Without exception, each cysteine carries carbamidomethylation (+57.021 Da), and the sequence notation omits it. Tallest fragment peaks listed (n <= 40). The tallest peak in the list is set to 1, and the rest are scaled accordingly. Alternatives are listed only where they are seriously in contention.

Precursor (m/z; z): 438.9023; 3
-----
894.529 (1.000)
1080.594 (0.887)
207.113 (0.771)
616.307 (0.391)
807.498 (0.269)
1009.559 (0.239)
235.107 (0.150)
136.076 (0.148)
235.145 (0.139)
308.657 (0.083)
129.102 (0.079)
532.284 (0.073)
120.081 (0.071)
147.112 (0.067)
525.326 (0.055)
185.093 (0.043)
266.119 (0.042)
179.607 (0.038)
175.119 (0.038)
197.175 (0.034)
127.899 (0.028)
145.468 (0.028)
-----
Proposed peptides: {"SFADSPGKPRPR": "secure, 99%"}
Modified residues: none
Mass error: +0.8 ppm
Matched intensity: 77%
Backbone bonds with an ion: 6 of 11
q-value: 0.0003
Precursor neutral mass: 1313.685 Da
Residues the ladder does not order: S1-F2, P6-K8, P9-P11
Assignments: 120.081 [imm. F], 175.119 [y1], 185.093 [internal-SP], 207.113 [a2], 235.107 [b2], 525.326 [y4], 532.284 [y10-NH3 2+], 807.498 [y7], 894.529 [y8], 1009.559 [y9], 1080.594 [y10]

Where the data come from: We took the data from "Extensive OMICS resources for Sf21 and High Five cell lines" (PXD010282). The study's record names Spodoptera frugiperda and Trichoplusia ni. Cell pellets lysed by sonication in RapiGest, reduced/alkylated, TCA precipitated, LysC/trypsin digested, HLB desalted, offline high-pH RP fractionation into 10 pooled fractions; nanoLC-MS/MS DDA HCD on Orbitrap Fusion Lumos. Sample conditions: strain: High Five; material: cells; extract: tryptic peptides, high pH reversed-phase prefractionated; method: MaxQuant Andromeda peak list, HCD FTMS. Proteolysis was carried out with trypsin. Where isotope peaks gave a fragment's charge, it was converted to its singly charged m/z.